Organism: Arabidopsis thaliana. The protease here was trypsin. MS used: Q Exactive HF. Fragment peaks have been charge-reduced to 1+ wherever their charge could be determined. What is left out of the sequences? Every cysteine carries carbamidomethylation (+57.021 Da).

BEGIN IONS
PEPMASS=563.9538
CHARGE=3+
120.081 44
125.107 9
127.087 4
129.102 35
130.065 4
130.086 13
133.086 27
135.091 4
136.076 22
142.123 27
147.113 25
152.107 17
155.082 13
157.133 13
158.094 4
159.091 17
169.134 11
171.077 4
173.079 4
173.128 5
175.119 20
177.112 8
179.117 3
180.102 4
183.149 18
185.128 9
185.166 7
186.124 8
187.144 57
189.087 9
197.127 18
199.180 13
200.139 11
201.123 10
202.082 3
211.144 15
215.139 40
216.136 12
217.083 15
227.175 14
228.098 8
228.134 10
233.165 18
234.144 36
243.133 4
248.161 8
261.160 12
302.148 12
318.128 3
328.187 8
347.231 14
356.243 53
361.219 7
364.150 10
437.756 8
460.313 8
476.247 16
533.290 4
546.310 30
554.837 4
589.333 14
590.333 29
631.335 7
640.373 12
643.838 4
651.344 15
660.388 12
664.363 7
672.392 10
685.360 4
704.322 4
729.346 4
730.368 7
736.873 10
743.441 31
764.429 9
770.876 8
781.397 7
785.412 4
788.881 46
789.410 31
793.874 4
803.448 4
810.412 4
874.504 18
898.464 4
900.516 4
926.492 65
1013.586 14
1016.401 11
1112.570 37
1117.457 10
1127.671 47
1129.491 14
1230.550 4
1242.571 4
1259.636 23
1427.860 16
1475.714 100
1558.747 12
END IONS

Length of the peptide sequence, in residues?
The peptide is 14 residues long.

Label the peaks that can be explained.
y1 147.113
y2 234.144
y3 347.231
y4 460.313
y6 660.388
y8 926.492
y9 1112.570
y10 1259.636
y12 1475.714
y13(2+) 788.881
b2 215.139
b10 1230.550
y1-H2O 129.102
y1-NH3 130.086
y2-H2O 216.136
y12-H2O(2+) 729.346
y13-H2O 1558.747
b2-H2O 197.127
a2 187.144
internal TSE 318.128
internal SEF 364.150
imm. F 120.081
imm. W 159.091

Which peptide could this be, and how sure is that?
LTSEFWHEAEILSK
Assignment confidence: 0.99

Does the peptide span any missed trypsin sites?
There are none.

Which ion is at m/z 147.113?
The ion observed at m/z 147.113 is y1. It represents the last residue (K), charge 1+.

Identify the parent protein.
RAF-like serine/threonine-protein kinase 24 (RAF24, O64768), residues 1018 to 1031 (not unique: other genes encoding it, 3).

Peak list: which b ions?
b2 and b10.